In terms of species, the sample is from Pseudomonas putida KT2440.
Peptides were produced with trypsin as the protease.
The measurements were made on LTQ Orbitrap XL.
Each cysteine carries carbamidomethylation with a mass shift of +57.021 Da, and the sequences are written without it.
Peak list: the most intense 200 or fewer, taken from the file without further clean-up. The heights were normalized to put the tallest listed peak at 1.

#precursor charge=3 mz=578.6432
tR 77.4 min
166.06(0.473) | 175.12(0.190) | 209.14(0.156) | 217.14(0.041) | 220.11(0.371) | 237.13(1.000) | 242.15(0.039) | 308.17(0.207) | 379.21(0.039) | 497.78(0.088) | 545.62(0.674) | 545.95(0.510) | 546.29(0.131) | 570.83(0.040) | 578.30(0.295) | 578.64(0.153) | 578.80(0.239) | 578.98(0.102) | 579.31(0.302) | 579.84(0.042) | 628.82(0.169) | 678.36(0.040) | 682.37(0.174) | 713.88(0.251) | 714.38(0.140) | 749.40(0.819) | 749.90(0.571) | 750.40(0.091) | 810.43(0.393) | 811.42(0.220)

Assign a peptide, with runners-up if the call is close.
#1 VHAAVFDAIQNQHKR, firm, 99%

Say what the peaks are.
y_1	175.12
a_2	209.14
b_2	237.13
internal IQ	242.15
b_3	308.17
b_4	379.21
y_8^2	497.78
y_14^3	545.62
y_14^3 M+1	545.95
y_14^3 M+2	546.29
parent^3	578.64
parent^3 M+1	578.98
y_10^2	628.82
y_11^2	678.36
y_5	682.37
y_12^2	713.88
y_12^2 M+1	714.38
y_13^2	749.40
y_13^2 M+1	749.90
y_13^2 M+2	750.40
y_6	810.43